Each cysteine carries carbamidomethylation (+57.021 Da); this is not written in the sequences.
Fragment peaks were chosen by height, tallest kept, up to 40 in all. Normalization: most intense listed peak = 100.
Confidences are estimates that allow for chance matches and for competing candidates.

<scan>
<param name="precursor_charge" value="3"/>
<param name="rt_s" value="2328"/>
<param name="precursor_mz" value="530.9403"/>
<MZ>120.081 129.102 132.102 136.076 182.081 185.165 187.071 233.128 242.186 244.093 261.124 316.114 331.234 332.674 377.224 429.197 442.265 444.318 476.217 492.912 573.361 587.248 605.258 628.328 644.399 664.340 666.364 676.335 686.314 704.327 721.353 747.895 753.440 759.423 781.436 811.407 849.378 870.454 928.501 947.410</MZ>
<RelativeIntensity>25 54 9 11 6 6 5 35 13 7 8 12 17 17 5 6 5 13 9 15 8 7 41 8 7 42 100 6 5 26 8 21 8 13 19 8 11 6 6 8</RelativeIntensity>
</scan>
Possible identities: {"KSEMEVQDAELKAL": "near certain, 99%"}
Modified residues: none | Molecular formula: C67H115N17O25S | Precursor mass error: +1.3 ppm | Intensity explained: 32% | Cleavages seen: 9 of 13 | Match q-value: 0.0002 | Source protein: Proliferation-associated protein 2G4 (PA2G4, Q9UQ80) | Protein positions: 344-357 | Species: Homo sapiens | Precursor neutral mass: 1589.799 Da | Order taken from the database: K1-M4, K12-A13
Ions assigned:
| m/z | ion |
|---|---|
| 132.10 | y1 |
| 331.23 | y3 |
| 444.32 | y4 |
| 573.36 | y5 |
| 644.40 | y6 |
| 759.42 | y7 |
| 476.22 | b4 |
| 605.26 | b5 |
| 704.33 | b6 |
| 947.41 | b8 |
| 870.45 | y8-NH3 |
| 587.25 | b5-H2O |
| 686.31 | b6-H2O |
| 721.35 | b13-H2O^2 |
| 676.34 | a6 |
| 316.11 | internal DAE |
| 429.20 | internal DAEL |
| 442.27 | internal AELK |

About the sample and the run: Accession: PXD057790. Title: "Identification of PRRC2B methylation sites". Taxonomy: Homo sapiens. Proteolysis: chymotrypsin. The fragmentation method was HCD, and the measurements were made on Q Exactive.